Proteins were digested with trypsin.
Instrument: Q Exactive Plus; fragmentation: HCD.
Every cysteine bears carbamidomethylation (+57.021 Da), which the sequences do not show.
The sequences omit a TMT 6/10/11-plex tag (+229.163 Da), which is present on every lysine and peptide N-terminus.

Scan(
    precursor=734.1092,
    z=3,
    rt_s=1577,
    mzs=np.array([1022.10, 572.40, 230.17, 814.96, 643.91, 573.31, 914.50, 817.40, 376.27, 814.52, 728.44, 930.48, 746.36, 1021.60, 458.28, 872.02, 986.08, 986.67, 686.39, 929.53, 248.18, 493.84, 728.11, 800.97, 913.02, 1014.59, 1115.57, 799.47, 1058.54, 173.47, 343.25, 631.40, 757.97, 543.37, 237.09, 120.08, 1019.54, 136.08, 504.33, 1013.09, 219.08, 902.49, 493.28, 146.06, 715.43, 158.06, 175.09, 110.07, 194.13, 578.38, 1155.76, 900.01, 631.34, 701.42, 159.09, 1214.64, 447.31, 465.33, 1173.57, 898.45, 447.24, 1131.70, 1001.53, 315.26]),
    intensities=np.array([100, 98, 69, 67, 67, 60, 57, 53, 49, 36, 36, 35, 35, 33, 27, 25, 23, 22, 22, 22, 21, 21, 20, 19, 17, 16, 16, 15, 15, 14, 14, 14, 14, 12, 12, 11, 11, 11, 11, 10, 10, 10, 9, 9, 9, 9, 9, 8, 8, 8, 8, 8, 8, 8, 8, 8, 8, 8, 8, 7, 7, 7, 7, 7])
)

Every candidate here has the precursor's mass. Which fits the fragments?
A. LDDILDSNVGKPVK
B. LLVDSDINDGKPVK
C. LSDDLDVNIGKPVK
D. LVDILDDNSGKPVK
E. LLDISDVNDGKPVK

A.

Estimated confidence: 0.99
Peaks accounted for:
- 572.40: y3
- 230.17: whole tag
- 814.96: b11^2+
- 643.91: y8^2+
- 573.31: b3
- 914.50: b6
- 376.27: y1
- 814.52: y11^2+
- 728.44: precursor-NH3^3+
- 458.28: b2
- 872.02: y12^2+
- 986.67: y5
- 686.39: b4
- 929.53: y13^2+
- 493.84: y5^2+
- 728.11: precursor-H2O^3+
- 913.02: b13^2+
- 1115.57: b8
- 799.47: b5
- 343.25: b1
- 757.97: y10^2+
- 543.37: y6^2+
- 701.42: y9^2+
- 1214.64: b9
- 465.33: y4^2+
- 1001.53: b7
- 315.26: a1